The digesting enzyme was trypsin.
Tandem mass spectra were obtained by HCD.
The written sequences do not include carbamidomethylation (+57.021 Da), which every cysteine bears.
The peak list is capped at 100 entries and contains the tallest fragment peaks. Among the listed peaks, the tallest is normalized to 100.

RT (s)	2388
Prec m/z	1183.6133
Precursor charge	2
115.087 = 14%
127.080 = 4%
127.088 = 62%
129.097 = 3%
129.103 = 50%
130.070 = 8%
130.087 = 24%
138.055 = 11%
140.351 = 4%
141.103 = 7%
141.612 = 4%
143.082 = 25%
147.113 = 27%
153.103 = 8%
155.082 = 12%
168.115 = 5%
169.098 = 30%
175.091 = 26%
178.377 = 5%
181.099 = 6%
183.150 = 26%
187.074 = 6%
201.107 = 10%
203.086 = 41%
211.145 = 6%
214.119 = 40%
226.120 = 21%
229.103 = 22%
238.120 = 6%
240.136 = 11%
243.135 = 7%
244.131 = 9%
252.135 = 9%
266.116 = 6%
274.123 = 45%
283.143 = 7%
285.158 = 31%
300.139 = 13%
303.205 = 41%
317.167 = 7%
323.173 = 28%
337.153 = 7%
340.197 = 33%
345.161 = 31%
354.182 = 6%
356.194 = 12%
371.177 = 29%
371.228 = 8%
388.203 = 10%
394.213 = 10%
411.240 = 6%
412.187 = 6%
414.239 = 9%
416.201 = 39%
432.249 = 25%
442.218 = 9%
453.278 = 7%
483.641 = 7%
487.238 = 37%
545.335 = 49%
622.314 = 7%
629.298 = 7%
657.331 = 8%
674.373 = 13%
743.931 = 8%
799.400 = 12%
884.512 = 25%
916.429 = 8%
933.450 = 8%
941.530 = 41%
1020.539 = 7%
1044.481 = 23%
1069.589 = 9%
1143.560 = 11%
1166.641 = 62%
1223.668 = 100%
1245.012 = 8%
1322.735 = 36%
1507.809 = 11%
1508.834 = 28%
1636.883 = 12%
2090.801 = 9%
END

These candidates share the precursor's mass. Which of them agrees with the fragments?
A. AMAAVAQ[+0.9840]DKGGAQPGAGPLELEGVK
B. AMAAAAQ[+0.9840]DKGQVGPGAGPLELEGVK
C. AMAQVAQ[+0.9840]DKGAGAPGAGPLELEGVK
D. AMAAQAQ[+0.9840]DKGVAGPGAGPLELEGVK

Option B. The matched b and y ions number 12 for A, 20 for B, 11 for C and 15 for D.

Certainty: 0.90
Next best: AMAAAAQDKGQ[+0.9840]VGPGAGPLELEGVK (confidence 0.10)
Peak annotations, taking the likeliest candidate:
ion	m/z
y13	1223.668
int. GP-CO	127.088
y12	1166.641
y1-H2O	129.103
y5	545.335
b3	274.123
b2	203.086
y9	941.530
y3	303.205
int. AAA	214.119
b5	416.201
b6	487.238
y14	1322.735
b4	345.161
int. GQV	285.158
y1	147.113
int. PL-CO	183.150
a2	175.091
int. AA	143.082
y4	432.249
y8	884.512
y1-NH3	130.087
b11	1044.481
int. PGA	226.120
int. AA-CO	115.087
y6	674.373
int. GP	155.082
y16	1507.809
b12	1143.560
a5	388.203
y11	1069.589
y4-H2O	414.239
int. DK	244.131
b10	916.429
a4	317.167
int. LE	243.135
int. GPGA	283.143
int. PL	211.145
int. EG	187.074